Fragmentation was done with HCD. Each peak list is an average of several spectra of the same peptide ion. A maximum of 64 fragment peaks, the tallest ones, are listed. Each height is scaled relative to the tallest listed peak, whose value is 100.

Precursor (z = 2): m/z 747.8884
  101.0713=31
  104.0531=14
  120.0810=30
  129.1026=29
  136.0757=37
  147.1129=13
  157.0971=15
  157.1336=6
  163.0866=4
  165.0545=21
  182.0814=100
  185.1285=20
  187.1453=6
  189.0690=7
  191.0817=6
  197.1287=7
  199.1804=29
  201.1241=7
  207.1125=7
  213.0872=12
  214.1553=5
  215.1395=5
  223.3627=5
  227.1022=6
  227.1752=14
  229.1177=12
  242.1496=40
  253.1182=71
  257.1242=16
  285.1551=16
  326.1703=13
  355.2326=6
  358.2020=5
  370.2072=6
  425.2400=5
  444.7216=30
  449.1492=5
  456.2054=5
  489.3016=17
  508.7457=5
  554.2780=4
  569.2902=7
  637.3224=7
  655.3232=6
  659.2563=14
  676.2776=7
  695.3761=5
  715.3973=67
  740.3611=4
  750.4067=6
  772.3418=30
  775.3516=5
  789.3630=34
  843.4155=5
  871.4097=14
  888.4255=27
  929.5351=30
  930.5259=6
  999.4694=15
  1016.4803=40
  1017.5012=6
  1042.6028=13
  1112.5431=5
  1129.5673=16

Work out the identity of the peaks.
y1 (182.0814); y2 (253.1182); b2 (189.0690); b4 (449.1492); b6 (676.2776); b7 (789.3630); b8 (888.4255); b9 (1016.4803); b10 (1129.5673); b6-NH3 (659.2563); b7-NH3 (772.3418); b8-NH3 (871.4097); b9-NH3 (999.4694); b10-NH3 (1112.5431); internal IA-CO (157.1336); internal IA (185.1285); internal LI-CO (199.1804); internal QL-CO (214.1553); internal LI (227.1752); internal QL (242.1496); internal QLI (355.2326); imm. Q (101.0713); imm. M (104.0531); imm. Y (136.0757)

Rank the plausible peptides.
MGMELNLVQLIAY
Conf.: very strong

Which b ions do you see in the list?
b2, b4, b6, b7, b8, b9 and b10.

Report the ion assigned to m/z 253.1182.
The peak at m/z 253.1182 belongs to y2, i.e. the last 2 residues (AY), charge 1+.

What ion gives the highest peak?
Ion: y1. m/z: 182.0814. Corresponds to the last residue (Y), charge 1+.